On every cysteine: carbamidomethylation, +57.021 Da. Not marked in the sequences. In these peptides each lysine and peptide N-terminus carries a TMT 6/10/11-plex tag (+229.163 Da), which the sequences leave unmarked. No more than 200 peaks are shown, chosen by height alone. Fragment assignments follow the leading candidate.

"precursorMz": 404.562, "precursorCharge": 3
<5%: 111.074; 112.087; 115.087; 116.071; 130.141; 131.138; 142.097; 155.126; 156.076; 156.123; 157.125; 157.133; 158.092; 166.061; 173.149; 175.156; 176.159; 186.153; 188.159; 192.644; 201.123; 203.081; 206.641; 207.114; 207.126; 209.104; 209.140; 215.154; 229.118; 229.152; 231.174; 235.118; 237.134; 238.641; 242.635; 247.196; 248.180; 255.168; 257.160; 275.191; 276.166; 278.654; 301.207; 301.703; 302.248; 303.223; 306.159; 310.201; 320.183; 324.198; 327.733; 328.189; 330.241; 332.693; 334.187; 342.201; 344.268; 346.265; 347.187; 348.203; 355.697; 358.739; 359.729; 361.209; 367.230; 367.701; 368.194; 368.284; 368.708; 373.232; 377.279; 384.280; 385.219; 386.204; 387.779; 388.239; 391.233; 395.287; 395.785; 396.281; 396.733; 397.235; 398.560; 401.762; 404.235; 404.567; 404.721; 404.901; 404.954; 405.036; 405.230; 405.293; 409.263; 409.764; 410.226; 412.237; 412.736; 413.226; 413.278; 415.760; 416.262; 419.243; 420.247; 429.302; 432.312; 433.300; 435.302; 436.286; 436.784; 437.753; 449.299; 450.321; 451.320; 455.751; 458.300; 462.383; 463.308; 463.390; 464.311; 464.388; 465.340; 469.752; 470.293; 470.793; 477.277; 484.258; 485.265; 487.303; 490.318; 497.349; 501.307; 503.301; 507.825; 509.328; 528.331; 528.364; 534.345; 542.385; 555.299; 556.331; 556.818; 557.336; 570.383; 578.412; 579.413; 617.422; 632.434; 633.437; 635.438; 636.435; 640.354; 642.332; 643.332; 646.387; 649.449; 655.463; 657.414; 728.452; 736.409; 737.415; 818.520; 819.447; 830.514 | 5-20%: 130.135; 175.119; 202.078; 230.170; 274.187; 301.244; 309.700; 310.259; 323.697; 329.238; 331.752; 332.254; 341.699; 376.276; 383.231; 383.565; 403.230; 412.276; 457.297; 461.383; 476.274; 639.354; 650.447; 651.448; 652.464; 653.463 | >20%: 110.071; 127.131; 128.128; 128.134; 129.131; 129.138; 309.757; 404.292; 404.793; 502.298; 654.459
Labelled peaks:
  175.12 y1 +R
  274.19 y2 +V
  502.30 y4 +VE
  639.35 y5 +H
  320.18 y5++
  736.41 y6 +P
  368.71 y6++
  329.24 b1 +V
  476.27 b2 +M[Oxidation]
  355.70 b4++ +PH
  469.75 b6++ +VE
  158.09 y1-NH3
  257.16 y2-NH3
  385.22 y3-H2O
  386.20 y3-NH3
  819.45 y7-CH4SO
  412.28 b2-CH4SO
  509.33 b3-CH4SO
  646.39 b4-CH4SO
  301.24 a1
  383.23 precursor-CH4SO+++
  398.56 precursor-H2O+++
  404.57 precursor+++
  328.19 internal VEV
  334.19 internal PHV
  110.07 imm(H)
  112.09 imm(R-NH3)
  230.17 whole tag
  127.13 reporter ion
  128.13 reporter ion
  128.13 reporter ion
  129.13 reporter ion
  129.14 reporter ion
  130.14 reporter ion
  130.14 reporter ion
  131.14 reporter ion
  111.07 imm(H) isotope
  231.17 whole tag isotope
  275.19 y2 isotope
  302.25 a1 isotope
  330.24 b1 isotope
  383.57 precursor-CH4SO+++ isotope
  404.90 precursor+++ isotope
  413.28 b2-CH4SO isotope
  477.28 b2 isotope
  503.30 y4 isotope
  640.35 y5 isotope
  737.42 y6 isotope
Peptide call: VM[Oxidation]PHVEVR
Probability: 98%
Modified residues: oxidation on M2
Calculated mass: 1210.6695 Da
Share of listed intensity explained: 44%
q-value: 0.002
Neutral mass: 1210.664 Da
Termini: one end was not made by the enzyme
Residues the ladder does not order: V5-E6

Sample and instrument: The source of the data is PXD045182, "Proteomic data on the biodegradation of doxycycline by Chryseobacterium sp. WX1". The origin of the sample is Chryseobacterium sp. P567. Conditions of this sample: strain: WX1; material: cells; time: 24 h; medium: doxycycline degradation medium. Enzyme: trypsin. Recorded with HCD fragmentation (instrument: Orbitrap Exploris 480).